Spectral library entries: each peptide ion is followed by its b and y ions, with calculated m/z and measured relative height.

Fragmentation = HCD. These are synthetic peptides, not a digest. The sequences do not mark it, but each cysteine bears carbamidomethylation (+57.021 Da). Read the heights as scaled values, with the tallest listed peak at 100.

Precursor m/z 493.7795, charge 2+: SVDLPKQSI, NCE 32
132.102  12 y1
187.108  43 b2
219.134  9 y2
286.674  2 y5^2+
302.135  66 b3
347.193  12 y3
415.219  1 b4
475.287  11 y4
572.340  100 y5
640.366  1 b6
685.424  14 y6
768.425  6 b7
800.451  27 y7
855.457  6 b8

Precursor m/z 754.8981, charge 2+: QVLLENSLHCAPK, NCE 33
147.113  16 y1
228.134  100 b2
244.166  85 y2
315.203  22 y3
341.218  64 b3
454.302  6 b4
463.729  5 y8^2+
475.233  42 y4
528.251  14 y9^2+
583.345  4 b5
584.793  24 y10^2+
612.292  54 y5
641.335  40 y11^2+
690.869  9 y12^2+
725.376  18 y6
812.408  27 y7
926.451  79 y8
1034.563  4 b9
1055.494  99 y9
1168.578  76 y10
1194.594  5 b10
1265.631  10 b11
1281.662  79 y11
1380.730  5 y12

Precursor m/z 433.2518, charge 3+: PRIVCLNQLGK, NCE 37
127.584  1 b2^2+
147.113  21 y1
184.126  6 b3^2+
204.134  60 y2
233.660  9 b4^2+
254.161  83 b2
313.676  17 b5^2+
317.218  37 y3
367.245  49 b3
445.277  7 y4
466.314  100 b4
491.269  2 b8^2+
559.320  24 y5
626.344  46 b5
672.404  7 y6
739.428  7 b6
832.435  2 y7
853.471  7 b7
981.530  2 b8

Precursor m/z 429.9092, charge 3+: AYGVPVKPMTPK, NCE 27
147.113  1 y1
235.108  9 b2
244.166  11 y2
287.157  2 y5^2+
292.129  8 b3
345.213  2 y3
351.204  2 y6^2+
449.265  100 y8^2+
498.799  3 y9^2+
527.310  14 y10^2+
573.307  19 y5
608.842  9 y11^2+
701.401  14 y6
800.470  7 y7
897.523  20 y8

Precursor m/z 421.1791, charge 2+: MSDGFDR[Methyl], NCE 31
189.135  39 y1
219.080  11 b2
304.162  8 y2
451.230  8 y3
508.251  73 y4
623.278  56 y5
710.310  100 y6